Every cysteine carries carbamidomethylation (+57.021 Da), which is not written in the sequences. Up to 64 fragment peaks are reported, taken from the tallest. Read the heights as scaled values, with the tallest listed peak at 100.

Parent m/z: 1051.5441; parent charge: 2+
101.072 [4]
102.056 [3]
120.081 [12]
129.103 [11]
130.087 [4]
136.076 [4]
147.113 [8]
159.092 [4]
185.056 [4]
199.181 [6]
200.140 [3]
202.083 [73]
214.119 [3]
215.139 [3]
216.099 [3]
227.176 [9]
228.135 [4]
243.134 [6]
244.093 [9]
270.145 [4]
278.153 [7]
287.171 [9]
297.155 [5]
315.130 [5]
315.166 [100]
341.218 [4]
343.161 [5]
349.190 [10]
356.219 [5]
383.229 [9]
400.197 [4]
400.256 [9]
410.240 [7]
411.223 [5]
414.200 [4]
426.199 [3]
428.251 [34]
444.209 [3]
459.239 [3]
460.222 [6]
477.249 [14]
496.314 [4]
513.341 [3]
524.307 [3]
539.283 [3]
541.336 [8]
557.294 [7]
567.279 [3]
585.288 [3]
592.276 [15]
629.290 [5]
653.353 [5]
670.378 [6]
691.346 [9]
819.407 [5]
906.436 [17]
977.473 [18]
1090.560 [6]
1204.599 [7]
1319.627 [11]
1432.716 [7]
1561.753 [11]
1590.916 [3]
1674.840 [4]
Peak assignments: 101.072 -> imm(Q), 102.056 -> imm(E), 129.103 -> y1-H2O, 130.087 -> y1-NH3, 147.113 -> y1, 185.056 -> b2-NH3, 199.181 -> internal LL-CO, 200.140 -> internal NL-CO, 202.083 -> b2, 215.139 -> internal IE-CO, 216.099 -> internal SQ, 227.176 -> internal LL, 228.135 -> internal NL, 243.134 -> internal IE, 244.093 -> internal DQ, 278.153 -> y2, 287.171 -> a3, 297.155 -> b3-H2O, 315.130 -> internal DQA, 315.166 -> b3, 341.218 -> internal NLL, 343.161 -> internal IDN, 349.190 -> y3, 356.219 -> internal LIE, 400.256 -> a4, 410.240 -> b4-H2O, 411.223 -> b4-NH3, 414.200 -> internal DNLA, 428.251 -> b4, 459.239 -> y4-H2O, 460.222 -> y4-NH3, 477.249 -> y4, 513.341 -> a5, 524.307 -> b5-NH3, 541.336 -> b5, 592.276 -> y5, 653.353 -> b6-NH3, 670.378 -> b6, 691.346 -> y6, 819.407 -> y7, 906.436 -> y8, 977.473 -> y9, 1090.560 -> y10, 1204.599 -> y11, 1319.627 -> y12, 1432.716 -> y13, 1561.753 -> y14, 1674.840 -> y15
Likeliest peptide: SNLLIEIDNLASQVDQAMK
Est. probability: 0.99
PTMs: none
Formula: C89H152N24O32S
Calculated mass: 2101.0725 Da
Mass error: +0.5 ppm
Observed mass: 2101.074 Da

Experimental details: Biological source: Macrostomum lignano. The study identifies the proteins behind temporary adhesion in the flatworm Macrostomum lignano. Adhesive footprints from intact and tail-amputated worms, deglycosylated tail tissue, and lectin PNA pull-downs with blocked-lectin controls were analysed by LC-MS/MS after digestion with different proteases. Sample details: strain: DV1; material: tail tissue; extract: deglycosylated. The proteins underwent trypsin digestion. Instrument = Q Exactive; fragmentation = HCD.